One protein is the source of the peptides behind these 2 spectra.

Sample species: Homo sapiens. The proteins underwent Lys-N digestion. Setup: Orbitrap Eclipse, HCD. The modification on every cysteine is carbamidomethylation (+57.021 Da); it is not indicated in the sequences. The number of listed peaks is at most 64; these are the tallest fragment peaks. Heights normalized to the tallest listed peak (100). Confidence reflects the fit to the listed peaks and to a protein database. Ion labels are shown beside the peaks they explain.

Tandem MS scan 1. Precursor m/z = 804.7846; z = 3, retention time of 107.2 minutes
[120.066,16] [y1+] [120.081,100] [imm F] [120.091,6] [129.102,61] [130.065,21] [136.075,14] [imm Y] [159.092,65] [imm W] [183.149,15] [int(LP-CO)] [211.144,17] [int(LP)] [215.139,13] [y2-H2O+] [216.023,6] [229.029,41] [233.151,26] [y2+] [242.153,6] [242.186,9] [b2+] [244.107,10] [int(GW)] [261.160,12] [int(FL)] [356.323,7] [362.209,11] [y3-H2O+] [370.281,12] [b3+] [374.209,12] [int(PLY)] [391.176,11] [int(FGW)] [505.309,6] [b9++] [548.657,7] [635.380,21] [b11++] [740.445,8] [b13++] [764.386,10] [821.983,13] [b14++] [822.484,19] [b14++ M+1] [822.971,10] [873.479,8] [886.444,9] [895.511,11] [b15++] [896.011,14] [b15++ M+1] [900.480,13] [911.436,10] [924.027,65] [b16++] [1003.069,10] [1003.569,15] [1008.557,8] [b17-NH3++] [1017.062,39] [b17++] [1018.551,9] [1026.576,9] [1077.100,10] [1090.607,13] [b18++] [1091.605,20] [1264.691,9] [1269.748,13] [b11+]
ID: KLKPGLEKDFLPLYFGWFLT
Estimated probability: 99%

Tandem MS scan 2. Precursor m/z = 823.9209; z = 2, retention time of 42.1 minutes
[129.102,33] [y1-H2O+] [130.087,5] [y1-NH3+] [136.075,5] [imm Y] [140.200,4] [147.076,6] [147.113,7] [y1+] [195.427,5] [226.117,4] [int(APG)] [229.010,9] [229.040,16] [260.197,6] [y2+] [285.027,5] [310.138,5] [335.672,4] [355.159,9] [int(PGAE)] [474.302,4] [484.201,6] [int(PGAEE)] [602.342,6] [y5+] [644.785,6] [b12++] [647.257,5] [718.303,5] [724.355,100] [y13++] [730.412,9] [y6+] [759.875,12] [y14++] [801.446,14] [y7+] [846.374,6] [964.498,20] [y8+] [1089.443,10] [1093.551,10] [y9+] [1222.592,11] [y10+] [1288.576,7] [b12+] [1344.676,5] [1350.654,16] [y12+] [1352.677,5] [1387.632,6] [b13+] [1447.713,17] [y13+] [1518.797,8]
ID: KAPGAEEYAQQDVLK
Estimated probability: 99%

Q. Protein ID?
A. 2',3'-cyclic-nucleotide 3'-phosphodiesterase (CNP, P09543).

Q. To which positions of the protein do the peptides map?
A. KLKPGLEKDFLPLYFGWFLT (176-195), KAPGAEEYAQQDVLK (261-275).

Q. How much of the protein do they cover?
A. 8% coverage, from 35 of 421 residues.